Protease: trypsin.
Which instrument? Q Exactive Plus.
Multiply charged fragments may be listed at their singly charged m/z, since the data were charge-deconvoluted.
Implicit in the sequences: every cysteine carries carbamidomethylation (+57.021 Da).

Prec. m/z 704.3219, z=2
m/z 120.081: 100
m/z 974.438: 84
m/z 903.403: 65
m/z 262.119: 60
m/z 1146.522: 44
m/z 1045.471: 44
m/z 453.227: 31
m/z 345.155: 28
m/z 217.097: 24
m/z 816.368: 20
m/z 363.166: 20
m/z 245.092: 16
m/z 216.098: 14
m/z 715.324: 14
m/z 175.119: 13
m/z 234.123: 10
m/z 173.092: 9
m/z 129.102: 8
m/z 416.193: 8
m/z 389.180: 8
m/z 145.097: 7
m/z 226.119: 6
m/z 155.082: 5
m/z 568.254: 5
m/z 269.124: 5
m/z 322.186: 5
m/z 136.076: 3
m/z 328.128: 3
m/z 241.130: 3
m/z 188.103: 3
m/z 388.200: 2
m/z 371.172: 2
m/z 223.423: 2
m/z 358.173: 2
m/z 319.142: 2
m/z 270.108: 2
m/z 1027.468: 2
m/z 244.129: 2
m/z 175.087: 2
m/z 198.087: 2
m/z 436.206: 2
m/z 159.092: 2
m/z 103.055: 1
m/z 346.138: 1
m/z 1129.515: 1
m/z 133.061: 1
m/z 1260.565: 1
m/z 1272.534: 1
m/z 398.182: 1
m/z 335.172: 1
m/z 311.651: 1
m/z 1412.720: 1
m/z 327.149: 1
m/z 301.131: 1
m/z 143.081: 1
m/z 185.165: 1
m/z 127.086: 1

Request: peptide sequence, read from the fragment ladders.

The precursor appears at m/z 704.3219 with charge 2+; its neutral mass is 1406.629 Da.

The y series is read from the C-terminus and starts from water plus a proton (19.018):
y1 175.119: +156.101 = R
y2 322.186: +147.067 = F
y3 453.227: +131.041 = M
y4 568.254: +115.027 = D
y5 715.324: +147.070 = F
y6 816.368: +101.044 = T
y7 903.403: +87.035 = S
y8 974.438: +71.035 = A
y9 1045.471: +71.033 = A
y10 1146.522: +101.051 = T
y11 1260.565: +114.043 = N
Remainder from the last y ion to MH+: 147.07 = F

b fragments, read from the N-terminus, starting with one proton (1.007):
b2 262.119: +261.112 = a gap, perhaps F + N
b3 363.166: +101.047 = T

The spectrum is assigned to FNTAASTFDMFR, calculated mass 1406.629 Da.

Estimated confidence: 0.99
Ions assigned: F immonium = 120.081 | internal-AA = 143.081 | internal-TA-CO = 145.097 | internal-TA-H2O = 155.082 | internal-TA = 173.092 | y1 = 175.119 | internal-NT-CO = 188.103 | internal-NT-H2O = 198.087 | internal-NT = 216.098 | internal-TAA-H2O = 226.119 | a2 = 234.123 | internal-TAA = 244.129 | b2-NH3 = 245.092 | b2 = 262.119 | y2 = 322.186 | a3 = 335.172 | b3-H2O = 345.155 | b3-NH3 = 346.138 | internal-NTAA = 358.173 | b3 = 363.166 | b4-H2O = 416.193 | y3-NH3 = 436.206 | y3 = 453.227 | y4 = 568.254 | y5 = 715.324 | y6 = 816.368 | y7 = 903.403 | y8 = 974.438 | y9-H2O = 1027.468 | y9 = 1045.471 | y10 = 1146.522 | y11 = 1260.565